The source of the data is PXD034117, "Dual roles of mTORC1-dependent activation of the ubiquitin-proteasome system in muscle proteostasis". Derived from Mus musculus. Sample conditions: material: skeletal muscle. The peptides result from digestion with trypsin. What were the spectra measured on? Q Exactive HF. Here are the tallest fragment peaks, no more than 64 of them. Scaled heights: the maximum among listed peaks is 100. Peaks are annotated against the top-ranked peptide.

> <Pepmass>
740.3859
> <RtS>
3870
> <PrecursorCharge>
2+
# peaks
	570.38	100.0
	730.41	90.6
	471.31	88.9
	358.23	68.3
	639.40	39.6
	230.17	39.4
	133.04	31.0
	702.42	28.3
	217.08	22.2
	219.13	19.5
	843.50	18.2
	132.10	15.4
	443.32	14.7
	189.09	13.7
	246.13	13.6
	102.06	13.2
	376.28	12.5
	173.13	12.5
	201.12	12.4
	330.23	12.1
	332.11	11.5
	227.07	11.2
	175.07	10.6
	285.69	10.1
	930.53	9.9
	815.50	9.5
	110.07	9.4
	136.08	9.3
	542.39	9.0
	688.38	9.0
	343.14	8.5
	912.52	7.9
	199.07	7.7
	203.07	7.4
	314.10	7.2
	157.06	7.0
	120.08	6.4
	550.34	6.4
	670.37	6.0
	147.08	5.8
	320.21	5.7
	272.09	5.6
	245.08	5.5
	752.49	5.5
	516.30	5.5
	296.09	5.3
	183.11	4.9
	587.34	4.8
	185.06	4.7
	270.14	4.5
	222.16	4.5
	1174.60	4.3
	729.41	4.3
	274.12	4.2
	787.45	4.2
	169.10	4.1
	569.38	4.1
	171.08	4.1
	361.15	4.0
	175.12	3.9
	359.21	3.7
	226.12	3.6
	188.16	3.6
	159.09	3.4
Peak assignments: imm. E 102.06; y(1) 132.10; imm. C(cam) 133.04; int SS-CO 147.08; int SS-H2O 157.06; int SS 175.07; int DS-H2O 185.06; int SE-CO 189.09; int SE-H2O 199.07; y(2)-H2O 201.12; int DS 203.07; int SE 217.08; y(2) 219.13; int ED-H2O 227.07; whole tag 230.17; int ED 245.08; int C[Carbamidomethyl]I-CO 246.13; int C[Carbamidomethyl]I 274.12; int SED-H2O 314.10; a(1) 330.23; int SED 332.11; int C[Carbamidomethyl]IS-H2O 343.14; b(1) 358.23; int C[Carbamidomethyl]IS 361.15; a(2) 443.32; b(2) 471.31; a(3) 542.39; b(3) 570.38; a(4) 702.42; b(4) 730.41; a(5) 815.50; b(5) 843.50; b(6)-H2O 912.52; b(6) 930.53; b(8) 1174.60
Top candidate: [TMT6plex]-QIVC[Carbamidomethyl]ISEDSSL
Confidence: 0.99
Competing matches: none found
Formula: C59[13C]4H107N14[15N]O23S
Monoisotopic mass: 1478.7490 Da
Mass error: +5.6 ppm
Backbone bonds with an ion: 9 of 10
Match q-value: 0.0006
Source protein: Prostaglandin reductase 2 (Ptgr2, Q8VDQ1)
Precursor neutral mass: 1478.757 Da
Order not fixed by the main ion series: E7-D8